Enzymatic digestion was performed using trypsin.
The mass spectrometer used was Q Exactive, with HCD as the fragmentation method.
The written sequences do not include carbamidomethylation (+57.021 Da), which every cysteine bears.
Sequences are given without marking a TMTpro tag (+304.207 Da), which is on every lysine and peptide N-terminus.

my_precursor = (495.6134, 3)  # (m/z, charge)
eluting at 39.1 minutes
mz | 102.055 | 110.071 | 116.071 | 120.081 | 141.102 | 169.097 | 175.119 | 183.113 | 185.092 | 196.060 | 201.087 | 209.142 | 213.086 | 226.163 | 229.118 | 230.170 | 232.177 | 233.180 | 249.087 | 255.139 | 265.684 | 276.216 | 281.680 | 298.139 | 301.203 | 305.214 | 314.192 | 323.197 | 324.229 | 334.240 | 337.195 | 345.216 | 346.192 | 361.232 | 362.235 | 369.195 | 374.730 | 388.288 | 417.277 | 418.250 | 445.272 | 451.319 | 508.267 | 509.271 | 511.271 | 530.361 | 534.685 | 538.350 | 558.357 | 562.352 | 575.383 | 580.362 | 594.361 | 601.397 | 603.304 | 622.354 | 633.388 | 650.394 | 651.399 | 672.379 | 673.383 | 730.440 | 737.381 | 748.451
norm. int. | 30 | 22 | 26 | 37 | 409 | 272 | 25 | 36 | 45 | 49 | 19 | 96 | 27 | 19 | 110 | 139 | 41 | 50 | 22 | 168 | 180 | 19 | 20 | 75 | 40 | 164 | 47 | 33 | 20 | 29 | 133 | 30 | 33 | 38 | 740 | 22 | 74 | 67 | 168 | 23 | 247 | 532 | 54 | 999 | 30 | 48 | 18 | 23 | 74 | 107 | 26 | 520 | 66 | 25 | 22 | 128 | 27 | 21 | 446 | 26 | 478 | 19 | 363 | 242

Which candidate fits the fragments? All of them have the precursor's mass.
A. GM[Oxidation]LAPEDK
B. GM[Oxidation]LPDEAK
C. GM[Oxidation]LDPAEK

It's C: GM[Oxidation]LDPAEK.

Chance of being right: 99%
What each peak is:
y1	451.32
y1^2	226.16
y2	580.36
y3	651.40
y4	748.45
y4^2	374.73
b1	362.24
b2	509.27
b3	622.35
b4	737.38
y2-18	562.35
y2-18^2	281.68
y3-18	633.39
y4-18	730.44
b2-64	445.27
b3-64	558.36
b4-64	673.38
a1	334.24
a3	594.36
internal-PA-28	141.10
internal-PA	169.10
internal-DP-28	185.09
internal-AE	201.09
internal-DP	213.09
internal-LD	229.12
internal-PAE	298.14
Imm-E	102.06
whole tag	305.21